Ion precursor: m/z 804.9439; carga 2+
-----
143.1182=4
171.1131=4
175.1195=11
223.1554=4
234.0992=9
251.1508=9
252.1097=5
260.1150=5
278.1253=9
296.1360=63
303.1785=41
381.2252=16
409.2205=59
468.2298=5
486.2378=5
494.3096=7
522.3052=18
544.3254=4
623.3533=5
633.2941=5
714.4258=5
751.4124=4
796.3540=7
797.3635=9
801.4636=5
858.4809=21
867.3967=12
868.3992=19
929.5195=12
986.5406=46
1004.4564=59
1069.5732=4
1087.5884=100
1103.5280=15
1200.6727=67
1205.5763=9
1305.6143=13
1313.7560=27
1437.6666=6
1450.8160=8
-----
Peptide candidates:
- GTHLITGAGSGIGAAVAR [confident, 99%]
Theoretical neutral mass: 1607.8744 Da | Error: -0.7 ppm | Bond coverage: 11 of 17 | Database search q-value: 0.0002 | Source protein: Oxidoreductase (SRIMR7_11770, A0ABY3YYB3) | Location: 2-19 | Species: Streptomyces rimosus | Observed mass: 1607.873 Da
Explained peaks: 175.1195 -> y(1) | 544.3254 -> y(6) | 714.4258 -> y(8) | 801.4636 -> y(9) | 858.4809 -> y(10) | 929.5195 -> y(11) | 986.5406 -> y(12) | 1087.5884 -> y(13) | 1200.6727 -> y(14) | 1313.7560 -> y(15) | 1450.8160 -> y(16) | 296.1360 -> b(3) | 409.2205 -> b(4) | 522.3052 -> b(5) | 623.3533 -> b(6) | 751.4124 -> b(8) | 1069.5732 -> y(13)-H2O | 278.1253 -> b(3)-H2O | 381.2252 -> a(4) | 494.3096 -> a(5) | 143.1182 -> internal GI-CO | 171.1131 -> internal GI | 223.1554 -> internal HL-CO | 251.1508 -> internal HL

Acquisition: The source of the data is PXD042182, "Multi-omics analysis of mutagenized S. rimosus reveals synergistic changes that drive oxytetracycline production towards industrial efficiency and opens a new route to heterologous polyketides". The sample originates from Streptomyces rimosus subsp. rimosus. The proteins were cleaved with trypsin. Acquisition was done on Q Exactive HF. Peaks come from MaxQuant's processed lists, in which most multiply charged fragments are given as 1+.